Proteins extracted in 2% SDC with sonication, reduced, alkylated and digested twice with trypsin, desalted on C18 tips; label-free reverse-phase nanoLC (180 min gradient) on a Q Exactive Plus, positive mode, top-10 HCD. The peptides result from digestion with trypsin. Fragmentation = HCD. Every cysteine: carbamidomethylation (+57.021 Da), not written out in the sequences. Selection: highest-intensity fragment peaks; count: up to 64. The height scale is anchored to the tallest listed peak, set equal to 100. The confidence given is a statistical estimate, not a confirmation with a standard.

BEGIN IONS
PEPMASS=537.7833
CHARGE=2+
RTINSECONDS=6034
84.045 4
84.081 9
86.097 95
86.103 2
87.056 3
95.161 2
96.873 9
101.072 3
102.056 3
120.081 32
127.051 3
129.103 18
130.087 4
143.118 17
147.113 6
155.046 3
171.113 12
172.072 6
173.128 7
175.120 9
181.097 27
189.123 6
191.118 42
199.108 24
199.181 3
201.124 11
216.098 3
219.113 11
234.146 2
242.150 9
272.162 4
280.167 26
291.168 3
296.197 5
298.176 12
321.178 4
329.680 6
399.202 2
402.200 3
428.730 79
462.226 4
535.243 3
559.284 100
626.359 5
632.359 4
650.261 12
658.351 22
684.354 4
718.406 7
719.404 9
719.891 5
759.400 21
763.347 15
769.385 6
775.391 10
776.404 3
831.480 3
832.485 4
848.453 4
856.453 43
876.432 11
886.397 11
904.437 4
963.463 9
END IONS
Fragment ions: [(84.045, "immonium E-H2O"), (102.056, "immonium E"), (120.081, "immonium F"), (171.113, "internal-PT-CO"), (175.120, "y1+"), (181.097, "internal-PT-H2O"), (191.118, "a2+"), (199.108, "internal-PT"), (219.113, "b2+"), (280.167, "internal-PTV-H2O"), (298.176, "internal-PTV"), (329.680, "y6++"), (399.202, "b4-H2O+"), (428.730, "y8++"), (462.226, "y4+"), (559.284, "y5+"), (658.351, "y6+"), (759.400, "y7+"), (856.453, "y8+")]
Putative peptide: AFPTVPASER
Probability correct: 99%
Other candidates: -
Molecular formula: C48H75N13O15; Calculated mass: 1073.5506 Da; Share of listed intensity explained: 56%; Bond coverage: 6 of 9; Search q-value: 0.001; Observed mass: 1073.552 Da; Order not shown by the fragments: A1-F2, A7-E9
Probably mixed in: LSIIDEDGSK (2+), giving y1+ 147.113, b2+ 201.124, y2+ 234.146, y3+ 291.168, y6+ 650.261, y7+ 763.347, y8+ 876.432, y9+ 963.463